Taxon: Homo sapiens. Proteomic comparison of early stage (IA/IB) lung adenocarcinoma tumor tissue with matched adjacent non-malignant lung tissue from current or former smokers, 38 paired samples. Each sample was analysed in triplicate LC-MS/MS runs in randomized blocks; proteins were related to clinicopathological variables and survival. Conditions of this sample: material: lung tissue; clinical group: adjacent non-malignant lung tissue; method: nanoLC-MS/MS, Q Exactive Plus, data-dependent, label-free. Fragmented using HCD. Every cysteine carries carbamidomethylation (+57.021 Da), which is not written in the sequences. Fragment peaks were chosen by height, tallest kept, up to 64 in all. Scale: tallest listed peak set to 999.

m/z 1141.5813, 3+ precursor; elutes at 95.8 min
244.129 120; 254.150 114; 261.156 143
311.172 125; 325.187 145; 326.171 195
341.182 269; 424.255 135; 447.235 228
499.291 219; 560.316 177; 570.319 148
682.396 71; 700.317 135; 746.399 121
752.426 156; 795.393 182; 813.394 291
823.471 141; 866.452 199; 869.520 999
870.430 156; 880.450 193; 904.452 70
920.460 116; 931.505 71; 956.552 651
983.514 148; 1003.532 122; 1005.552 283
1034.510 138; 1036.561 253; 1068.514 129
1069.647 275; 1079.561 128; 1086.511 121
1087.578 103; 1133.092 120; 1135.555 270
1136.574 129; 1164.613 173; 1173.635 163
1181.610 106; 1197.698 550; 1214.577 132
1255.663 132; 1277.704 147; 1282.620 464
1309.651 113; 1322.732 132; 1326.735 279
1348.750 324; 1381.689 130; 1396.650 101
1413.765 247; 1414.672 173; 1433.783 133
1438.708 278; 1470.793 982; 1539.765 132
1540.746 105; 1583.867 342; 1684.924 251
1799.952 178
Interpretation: GDFNSYVRVTASDPLDTLGSEGALSPGGVASLLR at M+1
How sure: 0.90
Chemical formula: C148H237N41O52
Matched intensity: 40%
Annotated peaks: y9 (869.520), y10 (956.552), y11 (1069.647), y13 (1197.698), y14 (1326.735), y15 (1413.765), y16 (1470.793), y17 (1583.867), y18 (1684.924), y19 (1799.952), y21²⁺ (1005.552), y24-H2O²⁺ (1133.092), internal PGGV (311.172), internal DPL (326.171)